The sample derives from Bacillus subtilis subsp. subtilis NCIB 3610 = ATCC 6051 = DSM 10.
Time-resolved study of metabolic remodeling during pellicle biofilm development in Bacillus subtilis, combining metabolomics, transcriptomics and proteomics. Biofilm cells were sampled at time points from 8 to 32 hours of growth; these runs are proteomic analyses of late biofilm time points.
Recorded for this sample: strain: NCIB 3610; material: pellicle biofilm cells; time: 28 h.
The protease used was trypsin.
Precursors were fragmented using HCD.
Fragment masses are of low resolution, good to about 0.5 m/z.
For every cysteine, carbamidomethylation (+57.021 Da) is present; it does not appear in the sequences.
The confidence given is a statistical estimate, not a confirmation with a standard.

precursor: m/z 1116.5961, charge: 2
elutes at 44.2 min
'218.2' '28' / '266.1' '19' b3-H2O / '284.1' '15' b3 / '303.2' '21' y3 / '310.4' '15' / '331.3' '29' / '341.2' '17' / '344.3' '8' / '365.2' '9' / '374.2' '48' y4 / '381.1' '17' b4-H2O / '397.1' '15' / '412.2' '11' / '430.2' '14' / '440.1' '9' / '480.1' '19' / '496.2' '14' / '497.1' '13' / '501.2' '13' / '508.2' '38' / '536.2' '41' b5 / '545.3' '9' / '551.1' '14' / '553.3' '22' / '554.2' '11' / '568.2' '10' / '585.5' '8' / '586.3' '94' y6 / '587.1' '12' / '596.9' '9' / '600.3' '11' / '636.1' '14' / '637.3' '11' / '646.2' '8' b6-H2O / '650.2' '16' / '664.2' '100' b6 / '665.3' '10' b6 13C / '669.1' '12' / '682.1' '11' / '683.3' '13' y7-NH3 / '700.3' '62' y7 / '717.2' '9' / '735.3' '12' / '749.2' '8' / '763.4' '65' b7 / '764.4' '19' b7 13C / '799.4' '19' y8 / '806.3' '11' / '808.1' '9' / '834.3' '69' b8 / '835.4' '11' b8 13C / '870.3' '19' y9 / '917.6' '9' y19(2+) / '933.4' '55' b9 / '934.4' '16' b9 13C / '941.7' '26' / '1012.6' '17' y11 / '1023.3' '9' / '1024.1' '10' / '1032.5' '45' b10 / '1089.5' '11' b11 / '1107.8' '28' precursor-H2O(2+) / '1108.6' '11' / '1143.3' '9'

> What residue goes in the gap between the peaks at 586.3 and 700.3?
The spacing comes out at 114.0. That corresponds to asparagine (N), residue mass 114.0.

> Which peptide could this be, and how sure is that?
ALVDHQVAVVGMAAAVNPDAGVK (very high, 99%)

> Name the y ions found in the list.
y3, y4, y6, y7, y8, y9, y11 and y19.